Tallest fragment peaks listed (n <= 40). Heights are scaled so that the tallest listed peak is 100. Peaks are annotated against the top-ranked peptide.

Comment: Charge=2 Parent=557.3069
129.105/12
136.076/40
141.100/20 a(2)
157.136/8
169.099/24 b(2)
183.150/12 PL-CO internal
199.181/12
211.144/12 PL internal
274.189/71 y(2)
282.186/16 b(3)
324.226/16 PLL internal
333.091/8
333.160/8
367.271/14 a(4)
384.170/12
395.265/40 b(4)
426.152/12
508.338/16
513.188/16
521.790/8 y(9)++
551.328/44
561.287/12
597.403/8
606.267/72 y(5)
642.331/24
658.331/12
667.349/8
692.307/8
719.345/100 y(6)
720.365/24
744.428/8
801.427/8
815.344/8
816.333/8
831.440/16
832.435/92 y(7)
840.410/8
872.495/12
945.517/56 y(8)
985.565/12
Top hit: APLLLGC(cam)DVR
P(correct): 99%
Elemental formula: C48H84N14O14S; Precursor error: -1.8 ppm; Backbone bonds with an ion: 6 of 9

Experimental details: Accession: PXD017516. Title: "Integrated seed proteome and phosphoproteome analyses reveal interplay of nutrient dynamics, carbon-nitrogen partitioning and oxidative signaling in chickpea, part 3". Origin (species): Cicer arietinum. Recorded for this sample: material: seed; extract: TiO2 phosphopeptide enrichment. Protease for the digest: trypsin. Acquisition instrument: TripleTOF 6600.